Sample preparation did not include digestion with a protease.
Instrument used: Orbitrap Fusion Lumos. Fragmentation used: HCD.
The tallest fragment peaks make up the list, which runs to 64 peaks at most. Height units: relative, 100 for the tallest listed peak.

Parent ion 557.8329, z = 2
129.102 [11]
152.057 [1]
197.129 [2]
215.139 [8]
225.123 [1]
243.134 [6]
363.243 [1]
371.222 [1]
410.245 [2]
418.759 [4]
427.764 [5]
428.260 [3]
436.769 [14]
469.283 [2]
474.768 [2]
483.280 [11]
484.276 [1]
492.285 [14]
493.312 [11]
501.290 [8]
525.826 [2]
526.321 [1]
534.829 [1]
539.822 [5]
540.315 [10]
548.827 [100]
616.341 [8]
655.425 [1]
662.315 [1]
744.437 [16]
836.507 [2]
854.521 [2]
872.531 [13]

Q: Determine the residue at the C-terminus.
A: Leucine or isoleucine, symbol L/I.

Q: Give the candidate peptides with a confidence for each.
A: ELKKRAQEL, probability 0.99

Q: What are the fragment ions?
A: 616.341: y5; 744.437: y6 +K; 872.531: y7 +K; 436.769: y7^2+; 493.312: y8^2+ +L; 243.134: b2 +EL; 655.425: b5 +KKR; 854.521: b7 +AQ; 427.764: b7^2+; 492.285: b8^2+ +E; 428.260: y7-NH3^2+; 225.123: b2-H2O; 836.507: b7-H2O; 418.759: b7-H2O^2+; 483.280: b8-H2O^2+; 215.139: a2; 548.827: prec-H2O^2+